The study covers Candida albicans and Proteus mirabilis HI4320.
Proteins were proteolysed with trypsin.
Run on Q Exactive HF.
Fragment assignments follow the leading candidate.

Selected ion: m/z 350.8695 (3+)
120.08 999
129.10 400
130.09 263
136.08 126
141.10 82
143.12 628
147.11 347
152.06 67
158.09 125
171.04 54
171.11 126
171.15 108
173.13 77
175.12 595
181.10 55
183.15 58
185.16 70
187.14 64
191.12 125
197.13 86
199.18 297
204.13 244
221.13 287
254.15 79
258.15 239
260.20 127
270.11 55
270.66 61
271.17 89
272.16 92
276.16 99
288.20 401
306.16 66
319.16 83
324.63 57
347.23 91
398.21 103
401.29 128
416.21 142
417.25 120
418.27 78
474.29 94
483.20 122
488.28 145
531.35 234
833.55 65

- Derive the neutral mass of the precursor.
  It is 1049.587 Da, since (m/z − 1.00728) × 3 gives that value.

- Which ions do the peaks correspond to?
  F immonium (120.08); y1-17 (158.09); y1 (175.12); int(VTA-18) (254.15); y2-17 (271.17); int(VTA) (272.16); y2 (288.20); y3 (417.25); y4 (488.28)

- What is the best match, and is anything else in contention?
  KSFVTAEIR
Match confidence: near certain

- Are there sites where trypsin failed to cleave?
  The enzyme failed to cut after K1, giving a count of 1.

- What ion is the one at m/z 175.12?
  m/z 175.12 is identified as y1, representing the last residue (R), charge 1+.

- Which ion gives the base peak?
  The peak at m/z 120.08 is the ion F immonium, which here means the immonium ion of phenylalanine.

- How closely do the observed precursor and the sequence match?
  With a calculated m/z of 350.8696, the error comes to -0.3 ppm.